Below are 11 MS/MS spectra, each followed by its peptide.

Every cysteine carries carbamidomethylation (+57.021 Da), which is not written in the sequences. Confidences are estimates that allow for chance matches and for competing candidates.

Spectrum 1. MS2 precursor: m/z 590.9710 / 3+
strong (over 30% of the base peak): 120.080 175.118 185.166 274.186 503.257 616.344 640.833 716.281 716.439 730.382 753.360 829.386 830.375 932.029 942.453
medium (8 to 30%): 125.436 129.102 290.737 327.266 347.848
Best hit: EREADDLLVNINDVR 99%
Explained peaks: 175.118 is y1; 274.186 is y2; 503.257 is y4; 616.344 is y5; 716.281 is b6; 730.382 is y6; 942.453 is b8

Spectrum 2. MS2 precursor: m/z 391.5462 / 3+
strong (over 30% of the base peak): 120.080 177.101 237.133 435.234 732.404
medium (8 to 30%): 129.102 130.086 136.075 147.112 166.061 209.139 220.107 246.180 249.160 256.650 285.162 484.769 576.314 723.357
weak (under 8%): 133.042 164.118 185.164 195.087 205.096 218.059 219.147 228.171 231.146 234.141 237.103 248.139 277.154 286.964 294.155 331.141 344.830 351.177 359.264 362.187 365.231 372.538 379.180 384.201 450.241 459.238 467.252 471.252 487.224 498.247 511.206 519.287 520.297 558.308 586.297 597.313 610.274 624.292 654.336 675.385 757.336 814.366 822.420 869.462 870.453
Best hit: GFVHGVGCIVK 99%
Explained peaks: 120.080 is immonium F; 129.102 is y1-H2O; 130.086 is y1-NH3; 133.042 is immonium C(cam); 147.112 is y1; 177.101 is a2; 195.087 is int HG; 205.096 is b2; 209.139 is int VH-CO; 218.059 is int GC; 228.171 is y2-H2O; 237.133 is int VH; 246.180 is y2; 294.155 is int VHG; 331.141 is int GCI; 351.177 is int HGVG; 359.264 is y3; 372.538 is y10^3+; 384.201 is int FVH; 435.234 is y8^2+; 484.769 is y9^2+; 498.247 is b5; 519.287 is y4; 558.308 is y10^2+; 576.314 is y5; 597.313 is b6; 654.336 is b7; 675.385 is y6; 732.404 is y7; 814.366 is b8; 869.462 is y8

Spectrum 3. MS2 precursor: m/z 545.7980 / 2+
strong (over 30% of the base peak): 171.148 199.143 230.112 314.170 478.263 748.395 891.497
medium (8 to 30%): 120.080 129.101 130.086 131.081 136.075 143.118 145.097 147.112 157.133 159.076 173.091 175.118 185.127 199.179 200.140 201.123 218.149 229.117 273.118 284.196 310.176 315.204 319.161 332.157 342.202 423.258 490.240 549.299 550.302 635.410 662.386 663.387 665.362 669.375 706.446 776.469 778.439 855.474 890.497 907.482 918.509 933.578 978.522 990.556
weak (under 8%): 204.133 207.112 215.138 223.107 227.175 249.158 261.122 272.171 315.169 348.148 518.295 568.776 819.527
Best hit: TAGIPTDIFR 98%
Explained peaks: 120.080 is immonium F; 145.097 is a2; 173.091 is b2; 175.118 is y1; 230.112 is b3; 748.395 is y6

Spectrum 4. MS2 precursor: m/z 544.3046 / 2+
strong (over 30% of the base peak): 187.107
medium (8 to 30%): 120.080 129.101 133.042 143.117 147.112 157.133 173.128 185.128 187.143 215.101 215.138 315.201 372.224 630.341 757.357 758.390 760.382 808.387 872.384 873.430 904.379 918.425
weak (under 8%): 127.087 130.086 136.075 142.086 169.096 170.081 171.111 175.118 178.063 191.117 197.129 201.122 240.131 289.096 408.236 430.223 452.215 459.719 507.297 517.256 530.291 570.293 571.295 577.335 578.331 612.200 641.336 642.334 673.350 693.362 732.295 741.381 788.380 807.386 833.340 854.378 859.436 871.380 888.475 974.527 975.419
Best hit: LTISATEPQK 90%
Explained peaks: 129.101 is y1-H2O; 130.086 is y1-NH3; 147.112 is y1; 187.143 is a2; 197.129 is b2-H2O; 215.138 is b2; 372.224 is y3; 673.350 is y6; 760.382 is y7

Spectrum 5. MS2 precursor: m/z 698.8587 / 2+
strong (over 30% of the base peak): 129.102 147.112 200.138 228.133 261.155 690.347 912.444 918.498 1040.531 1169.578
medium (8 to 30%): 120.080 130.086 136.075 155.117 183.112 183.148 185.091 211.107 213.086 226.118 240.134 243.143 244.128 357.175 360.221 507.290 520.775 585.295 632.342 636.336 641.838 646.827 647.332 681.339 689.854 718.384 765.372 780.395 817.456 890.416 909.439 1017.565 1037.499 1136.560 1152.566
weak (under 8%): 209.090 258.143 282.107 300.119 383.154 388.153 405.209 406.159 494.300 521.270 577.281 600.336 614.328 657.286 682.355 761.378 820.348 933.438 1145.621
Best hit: NLEKFEEFVNK 99%
Explained peaks: 120.080 is immonium F; 129.102 is y1-H2O; 130.086 is y1-NH3; 147.112 is y1; 200.138 is a2; 211.107 is b2-NH3; 228.133 is b2; 240.134 is int EK-H2O; 243.143 is y2-H2O; 244.128 is y2-NH3; 258.143 is int EK; 261.155 is y2; 357.175 is b3; 360.221 is y3; 405.209 is int EKF; 406.159 is int FEE; 507.290 is y4; 520.775 is y8^2+; 585.295 is y9^2+; 614.328 is b5-H2O; 632.342 is b5; 636.336 is y5; 641.838 is y10^2+; 689.854 is precursor-H2O^2+; 690.347 is precursor-NH3^2+; 761.378 is b6; 765.372 is y6; 890.416 is b7; 912.444 is y7; 1037.499 is b8; 1040.531 is y8; 1136.560 is b9; 1152.566 is y9-NH3; 1169.578 is y9

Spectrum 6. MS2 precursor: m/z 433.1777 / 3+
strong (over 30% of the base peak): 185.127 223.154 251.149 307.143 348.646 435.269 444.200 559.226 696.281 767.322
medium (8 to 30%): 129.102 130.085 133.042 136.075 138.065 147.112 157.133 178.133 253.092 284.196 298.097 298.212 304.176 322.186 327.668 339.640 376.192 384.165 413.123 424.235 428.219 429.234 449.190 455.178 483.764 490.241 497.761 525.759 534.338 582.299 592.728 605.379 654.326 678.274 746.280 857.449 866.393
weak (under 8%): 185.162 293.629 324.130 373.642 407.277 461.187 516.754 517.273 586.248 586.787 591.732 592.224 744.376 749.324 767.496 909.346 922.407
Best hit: PQYYCHNCR 90%
Explained peaks: 133.042 is immonium C(cam); 136.075 is immonium Y; 293.629 is y4^2+; 373.642 is y5^2+; 449.190 is y3; 455.178 is y6^2+; 586.248 is y4; 592.224 is y8-NH3^2+; 592.728 is y8-NH3^2+ isotope; 746.280 is y5; 909.346 is y6

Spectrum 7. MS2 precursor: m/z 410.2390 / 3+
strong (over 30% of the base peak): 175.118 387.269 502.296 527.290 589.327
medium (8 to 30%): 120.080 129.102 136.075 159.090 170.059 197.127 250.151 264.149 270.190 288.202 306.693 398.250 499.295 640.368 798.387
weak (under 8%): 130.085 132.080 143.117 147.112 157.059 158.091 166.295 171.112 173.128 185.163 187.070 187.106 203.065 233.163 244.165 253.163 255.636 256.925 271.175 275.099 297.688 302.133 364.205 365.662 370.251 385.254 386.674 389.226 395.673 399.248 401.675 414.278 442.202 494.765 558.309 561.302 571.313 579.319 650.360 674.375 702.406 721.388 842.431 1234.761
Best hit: IRQEISDVIR 99%
Explained peaks: 158.091 is y1-NH3; 175.118 is y1; 203.065 is int SD; 253.163 is b2-NH3; 255.636 is b4-NH3^2+; 264.149 is b4^2+; 270.190 is b2; 271.175 is y2-NH3; 288.202 is y2; 302.133 is int SDV; 364.205 is b6^2+; 370.251 is a3; 387.269 is y3; 398.250 is b3; 499.295 is a4; 502.296 is y4; 527.290 is b4; 558.309 is y9^2+; 571.313 is y5-H2O; 589.327 is y5; 640.368 is b5; 702.406 is y6; 842.431 is b7

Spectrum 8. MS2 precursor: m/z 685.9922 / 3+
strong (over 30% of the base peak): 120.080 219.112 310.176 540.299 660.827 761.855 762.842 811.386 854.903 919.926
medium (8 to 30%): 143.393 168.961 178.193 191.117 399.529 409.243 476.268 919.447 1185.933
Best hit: FAESVSDSSNDSTTIRPSR 90%
Explained peaks: 120.080 is immonium F; 191.117 is a2; 219.112 is b2; 660.827 is y12^2+; 761.855 is y14^2+; 811.386 is y15^2+; 854.903 is y16^2+

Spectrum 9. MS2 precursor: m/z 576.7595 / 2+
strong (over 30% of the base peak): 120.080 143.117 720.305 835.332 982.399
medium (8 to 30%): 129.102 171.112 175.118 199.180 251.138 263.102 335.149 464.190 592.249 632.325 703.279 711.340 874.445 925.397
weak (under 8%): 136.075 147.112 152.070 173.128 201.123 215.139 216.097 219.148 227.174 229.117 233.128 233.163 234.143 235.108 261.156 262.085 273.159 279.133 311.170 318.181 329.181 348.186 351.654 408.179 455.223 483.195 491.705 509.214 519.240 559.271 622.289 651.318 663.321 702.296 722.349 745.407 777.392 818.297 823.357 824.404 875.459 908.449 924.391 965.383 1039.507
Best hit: GLFDQQECR 99%
Explained peaks: 120.080 is immonium F; 143.117 is a2; 171.112 is b2; 175.118 is y1; 235.108 is int FD-CO; 263.102 is int FD; 318.181 is b3; 335.149 is y2; 351.654 is y5-H2O^2+; 464.190 is y3; 483.195 is y7-NH3^2+; 491.705 is y7^2+; 592.249 is y4; 702.296 is y5-H2O; 703.279 is y5-NH3; 720.305 is y5; 835.332 is y6; 965.383 is y7-NH3; 982.399 is y7

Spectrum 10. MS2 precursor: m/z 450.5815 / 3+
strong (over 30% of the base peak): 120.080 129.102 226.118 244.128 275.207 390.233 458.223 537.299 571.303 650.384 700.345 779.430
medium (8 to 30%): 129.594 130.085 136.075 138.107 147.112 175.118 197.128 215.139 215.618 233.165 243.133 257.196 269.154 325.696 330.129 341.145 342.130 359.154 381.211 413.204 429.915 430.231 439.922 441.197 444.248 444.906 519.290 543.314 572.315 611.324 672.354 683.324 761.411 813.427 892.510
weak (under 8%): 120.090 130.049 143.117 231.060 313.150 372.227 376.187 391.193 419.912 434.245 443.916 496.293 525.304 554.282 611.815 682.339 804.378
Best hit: KDDVLELFDKK 99%
Explained peaks: 120.080 is immonium F; 129.102 is y1-H2O; 129.594 is y2-NH3^2+; 130.085 is y1-NH3; 138.107 is y2^2+; 147.112 is y1; 215.139 is int LE-CO; 226.118 is b2-H2O; 231.060 is int DD; 243.133 is int LE; 244.128 is b2; 257.196 is y2-H2O; 269.154 is y4^2+; 275.207 is y2; 325.696 is y5^2+; 330.129 is int DDV; 341.145 is b3-H2O; 342.130 is b3-NH3; 359.154 is b3; 372.227 is y3-H2O; 376.187 is int LFD; 381.211 is y6-H2O^2+; 390.233 is y3; 391.193 is int FDK; 430.231 is a4; 441.197 is b4-NH3; 444.906 is precursor-NH3^3+; 458.223 is b4; 496.293 is y8^2+; 519.290 is y4-H2O; 537.299 is y4; 543.314 is a5; 554.282 is b5-NH3; 571.303 is b5; 611.324 is y10^2+; 650.384 is y5; 672.354 is a6; 682.339 is b6-H2O; 683.324 is b6-NH3; 700.345 is b6; 761.411 is y6-H2O; 779.430 is y6; 813.427 is b7; 892.510 is y7

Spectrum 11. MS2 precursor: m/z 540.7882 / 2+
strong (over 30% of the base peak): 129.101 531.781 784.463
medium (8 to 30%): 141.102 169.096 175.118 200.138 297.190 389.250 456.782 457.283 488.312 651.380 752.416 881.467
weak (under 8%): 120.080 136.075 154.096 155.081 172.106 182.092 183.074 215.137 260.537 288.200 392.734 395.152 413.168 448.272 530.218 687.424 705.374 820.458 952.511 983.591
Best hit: QAETYVTLR 99%
Explained peaks: 136.075 is immonium Y; 172.106 is a2; 175.118 is y1; 182.092 is b2-H2O; 183.074 is b2-NH3; 288.200 is y2; 389.250 is y3; 413.168 is b4-NH3; 488.312 is y4; 531.781 is precursor-H2O^2+; 651.380 is y5; 752.416 is y6; 881.467 is y7; 952.511 is y8

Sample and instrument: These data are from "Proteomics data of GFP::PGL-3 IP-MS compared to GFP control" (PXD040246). Organism: Caenorhabditis elegans. Protease for the digest: trypsin. Instrument and fragmentation method: Orbitrap Exploris 480, HCD.